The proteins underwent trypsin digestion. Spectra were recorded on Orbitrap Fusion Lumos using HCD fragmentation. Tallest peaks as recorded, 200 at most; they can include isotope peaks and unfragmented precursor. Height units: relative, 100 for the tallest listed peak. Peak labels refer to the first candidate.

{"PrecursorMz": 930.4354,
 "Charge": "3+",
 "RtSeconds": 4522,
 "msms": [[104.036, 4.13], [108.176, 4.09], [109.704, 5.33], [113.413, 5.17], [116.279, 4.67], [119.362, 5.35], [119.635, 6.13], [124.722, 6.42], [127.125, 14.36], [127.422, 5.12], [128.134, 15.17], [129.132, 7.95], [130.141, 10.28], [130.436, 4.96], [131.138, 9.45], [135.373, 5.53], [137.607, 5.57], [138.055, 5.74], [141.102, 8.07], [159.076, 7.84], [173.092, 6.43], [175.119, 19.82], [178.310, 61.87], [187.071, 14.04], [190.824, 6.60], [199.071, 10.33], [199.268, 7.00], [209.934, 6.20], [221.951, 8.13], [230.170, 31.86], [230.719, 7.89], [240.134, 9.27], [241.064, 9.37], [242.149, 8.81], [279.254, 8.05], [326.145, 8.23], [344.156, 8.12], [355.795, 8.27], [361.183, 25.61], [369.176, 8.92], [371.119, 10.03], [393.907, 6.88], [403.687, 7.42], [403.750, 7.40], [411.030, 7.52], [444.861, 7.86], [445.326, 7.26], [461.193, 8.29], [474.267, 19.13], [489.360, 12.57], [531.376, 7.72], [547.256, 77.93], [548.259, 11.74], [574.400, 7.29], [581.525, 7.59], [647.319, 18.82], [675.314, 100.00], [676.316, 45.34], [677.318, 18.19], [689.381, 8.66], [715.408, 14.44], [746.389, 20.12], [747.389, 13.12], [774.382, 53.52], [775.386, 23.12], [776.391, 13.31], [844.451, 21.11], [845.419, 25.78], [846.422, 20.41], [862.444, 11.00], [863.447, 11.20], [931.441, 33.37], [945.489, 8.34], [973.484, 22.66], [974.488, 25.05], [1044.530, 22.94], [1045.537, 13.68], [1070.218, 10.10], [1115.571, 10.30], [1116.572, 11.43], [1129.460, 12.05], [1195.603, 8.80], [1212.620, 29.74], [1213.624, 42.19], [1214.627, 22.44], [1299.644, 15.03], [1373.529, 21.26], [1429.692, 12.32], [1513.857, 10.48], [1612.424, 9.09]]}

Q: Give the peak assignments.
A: y1 +R = 175.119, y3 +GE = 361.183, y4 +L = 474.267, y6 +QL = 715.408, y7 +E = 844.451, y9 +AE = 1044.530, y10 +A = 1115.571, y11 +P = 1212.620, y12 +S = 1299.644, b3 +[TMT6plex]-DSD = 547.256, b4 +Q = 675.314, b5 +V = 774.382, b6 +A = 845.419, b7 +Q = 973.484, y3-17 = 344.156, y11-17 = 1195.603, a4 = 647.319, a5 = 746.389, a7 = 945.489, internal-GE-28 = 159.076, internal-GE = 187.071, internal-PAA = 240.134, internal-QL = 242.149, internal-PAAE = 369.176, whole tag = 230.170, reporter = 127.125, reporter = 128.134, reporter = 129.132, reporter = 130.141, reporter = 131.138, b3 iso1 = 548.259, b4 iso1 = 676.316, b4 iso2 = 677.318, a5 iso1 = 747.389, b5 iso1 = 775.386, b5 iso2 = 776.391, b6 iso1 = 846.422, b7 iso1 = 974.488, y9 iso1 = 1045.537, y10 iso1 = 1116.572, y11 iso1 = 1213.624, y11 iso2 = 1214.627

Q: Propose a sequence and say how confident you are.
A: [TMT6plex]-DSDQVAQSDGEESPAAEEQLLGER, probability 99%

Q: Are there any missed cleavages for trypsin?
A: None present.